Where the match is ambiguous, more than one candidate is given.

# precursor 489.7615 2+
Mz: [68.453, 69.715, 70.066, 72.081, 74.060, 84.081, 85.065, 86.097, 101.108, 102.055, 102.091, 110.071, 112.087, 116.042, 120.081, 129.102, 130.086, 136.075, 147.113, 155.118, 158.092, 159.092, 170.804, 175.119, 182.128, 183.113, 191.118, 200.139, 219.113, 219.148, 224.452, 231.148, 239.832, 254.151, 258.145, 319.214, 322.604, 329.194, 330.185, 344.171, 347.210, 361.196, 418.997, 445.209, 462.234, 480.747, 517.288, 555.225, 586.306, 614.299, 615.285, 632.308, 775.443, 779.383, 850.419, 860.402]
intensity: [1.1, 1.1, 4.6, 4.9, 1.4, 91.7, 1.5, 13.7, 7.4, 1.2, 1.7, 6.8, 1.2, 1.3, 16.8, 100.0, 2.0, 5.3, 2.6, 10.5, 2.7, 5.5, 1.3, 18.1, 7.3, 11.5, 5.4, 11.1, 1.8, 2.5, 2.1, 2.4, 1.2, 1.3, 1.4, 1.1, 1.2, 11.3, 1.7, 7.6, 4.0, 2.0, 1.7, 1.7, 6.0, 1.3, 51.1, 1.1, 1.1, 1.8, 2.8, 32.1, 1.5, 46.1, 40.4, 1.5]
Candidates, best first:
1. KAFN(+0.98)GVWR (confidence 99%)
Mods: deamidation on N4
Chemical formula: C46H67N13O11
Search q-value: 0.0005
From protein: Aldehyde dehydrogenase (BJF96_g7982, A0A2J8BVM0)
Residues: 67-74
Taxon: Verticillium dahliae
Neutral mass: 977.508 Da
Residues the ladder does not order: G5-V6
Peak identities:
| m/z | ion |
|---|---|
| 72.08 | V immonium |
| 84.08 | K-NH3 immonium |
| 101.11 | a1 |
| 112.09 | R-NH3 immonium |
| 120.08 | F immonium |
| 158.09 | y1-NH3 |
| 159.09 | W immonium |
| 175.12 | y1 |
| 182.13 | b2-H2O |
| 183.11 | b2-NH3 |
| 191.12 | internal AF-CO |
| 200.14 | b2 |
| 219.11 | internal AF |
| 319.21 | a3 |
| 329.19 | b3-H2O |
| 344.17 | y2-NH3 |
| 347.21 | b3 |
| 361.20 | y2 |
| 445.21 | b4-NH3 |
| 462.23 | b4 |
| 517.29 | y4 |
| 615.29 | y5-NH3 |
| 632.31 | y5 |
| 779.38 | y6 |
| 850.42 | y7 |

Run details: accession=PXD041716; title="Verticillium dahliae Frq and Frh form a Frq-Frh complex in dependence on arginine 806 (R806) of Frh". The sample analysed here came from Verticillium dahliae JR2. Experimental condition: strain: JR2; material: mycelium; medium: simulated xylem medium; time: 2 days; extract: GFP pull-down eluate. Digestion protease: trypsin. Acquisition was done on Q Exactive HF. Processing: isotope clusters collapsed and converted to charge 1; other peaks left as measured.